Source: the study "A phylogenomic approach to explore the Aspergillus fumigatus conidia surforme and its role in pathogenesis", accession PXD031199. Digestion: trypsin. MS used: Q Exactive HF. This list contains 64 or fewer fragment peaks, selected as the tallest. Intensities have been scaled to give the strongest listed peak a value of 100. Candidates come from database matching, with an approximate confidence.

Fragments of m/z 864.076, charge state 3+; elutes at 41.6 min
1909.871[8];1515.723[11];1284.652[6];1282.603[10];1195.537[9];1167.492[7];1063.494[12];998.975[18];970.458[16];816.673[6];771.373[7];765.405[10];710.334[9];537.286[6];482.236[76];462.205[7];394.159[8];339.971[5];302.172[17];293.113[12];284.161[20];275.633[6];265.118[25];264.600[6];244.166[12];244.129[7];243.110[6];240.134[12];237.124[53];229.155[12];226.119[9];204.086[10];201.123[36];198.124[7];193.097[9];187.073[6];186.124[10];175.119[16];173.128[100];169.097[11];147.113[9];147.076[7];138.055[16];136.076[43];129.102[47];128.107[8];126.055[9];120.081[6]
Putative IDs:
1. TVTYEGGQTSQRPSQPYIDYGSR	0.90
Formula: C111H168N32O40 | Calculated mass: 2589.2096 Da | Matched intensity: 64% | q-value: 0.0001 | Cleavage: one end was not made by the enzyme | Order not shown by the fragments: T1-V2, G6-R12, P13-Q15, P16-Y17, I18-D19, Y20-S22
Peak assignments: 136.076 = imm(Y); 173.128 = a2+; 175.119 = y1+; 198.124 = internal QP-CO; 201.123 = b2+; 226.119 = internal QP; 237.124 = internal TY-CO; 243.110 = internal GGQ; 265.118 = internal TY; 284.161 = b3-H2O+; 293.113 = internal YE; 302.172 = b3+; 394.159 = internal TYE; 482.236 = y4+; 710.334 = y6+; 970.458 = y8+; 998.975 = y18++; 1063.494 = y19++; 1195.537 = y21++; 1282.603 = y11+